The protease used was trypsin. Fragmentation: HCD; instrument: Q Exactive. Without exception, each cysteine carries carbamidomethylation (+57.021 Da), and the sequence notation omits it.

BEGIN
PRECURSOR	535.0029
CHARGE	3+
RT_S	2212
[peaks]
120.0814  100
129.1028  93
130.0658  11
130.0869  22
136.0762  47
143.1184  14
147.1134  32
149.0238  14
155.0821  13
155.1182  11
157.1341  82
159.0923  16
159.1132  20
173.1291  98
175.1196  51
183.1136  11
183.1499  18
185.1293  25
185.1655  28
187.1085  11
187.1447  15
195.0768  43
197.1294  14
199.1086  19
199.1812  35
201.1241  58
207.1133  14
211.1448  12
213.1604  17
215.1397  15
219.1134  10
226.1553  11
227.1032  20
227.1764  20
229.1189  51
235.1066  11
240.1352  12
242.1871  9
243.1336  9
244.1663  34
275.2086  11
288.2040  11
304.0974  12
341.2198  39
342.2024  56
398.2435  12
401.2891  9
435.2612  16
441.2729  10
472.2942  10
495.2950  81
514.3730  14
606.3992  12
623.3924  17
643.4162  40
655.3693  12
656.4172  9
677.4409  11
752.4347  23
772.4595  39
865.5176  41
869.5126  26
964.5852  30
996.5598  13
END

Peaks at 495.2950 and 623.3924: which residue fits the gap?
The gap comes to 128.0974. The residue that fits is lysine (K), residue mass 128.0950.

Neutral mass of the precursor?
1601.987 Da, the result of (m/z minus 1.00728) times 3.

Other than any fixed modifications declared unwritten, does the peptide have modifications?
The answer is no.

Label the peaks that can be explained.
147.1134 y1 +K
244.1663 y2 +P
341.2198 y3 +P
398.2435 y4 +G
495.2950 y5 +P
623.3924 y6 +K
752.4347 y7 +E
865.5176 y8 +I
964.5852 y9 +V
185.1293 b2 +AI
129.1028 y1-H2O
130.0869 y1-NH3
226.1553 y2-H2O
157.1341 a2
342.2024 internal IID
441.2729 internal DILV

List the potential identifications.
- AIIDILVIEKPGPPK, probability 0.99

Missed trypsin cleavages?
There are none.

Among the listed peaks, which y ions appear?
y1, y2, y3, y4, y5, y6, y7, y8 and y9.

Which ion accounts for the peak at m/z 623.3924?
It is y6 at m/z 623.3924: the last 6 residues (KPGPPK), charge 1+.

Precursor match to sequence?
Expected m/z 534.9992; deviation +7.0 ppm.